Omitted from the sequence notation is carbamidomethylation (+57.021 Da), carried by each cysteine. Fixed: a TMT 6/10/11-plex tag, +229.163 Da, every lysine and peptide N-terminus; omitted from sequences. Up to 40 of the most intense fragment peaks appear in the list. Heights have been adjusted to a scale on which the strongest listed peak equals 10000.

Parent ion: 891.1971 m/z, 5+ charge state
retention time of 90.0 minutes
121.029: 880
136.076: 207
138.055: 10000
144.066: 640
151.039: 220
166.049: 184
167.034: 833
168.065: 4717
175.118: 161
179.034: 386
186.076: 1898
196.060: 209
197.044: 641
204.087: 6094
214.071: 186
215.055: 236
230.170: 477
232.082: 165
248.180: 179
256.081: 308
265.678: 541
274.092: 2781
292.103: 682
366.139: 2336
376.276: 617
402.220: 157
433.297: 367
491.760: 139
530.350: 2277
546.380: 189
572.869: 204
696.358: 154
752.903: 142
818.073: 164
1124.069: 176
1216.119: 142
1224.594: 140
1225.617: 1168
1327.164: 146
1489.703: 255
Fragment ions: no assignments
Candidate sequences: no confident match

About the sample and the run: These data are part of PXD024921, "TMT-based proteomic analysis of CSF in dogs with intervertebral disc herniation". The biological material was derived from Canis lupus familiaris. The study profiles cerebrospinal fluid proteins in dogs with intervertebral disc herniation and in healthy control dogs, to find disease-related proteins and pathways. Nine affected and six healthy dogs were labelled with TMT 10-plex across two multiplexed experiments, each including a pooled internal standard. Metabolomics was done separately. Conditions of this sample: material: cerebrospinal fluid; multiplexed groups: intervertebral disc herniation and healthy control, with pooled internal standard. Enzymatic digestion was performed using trypsin. MS/MS acquired on Q Exactive Plus.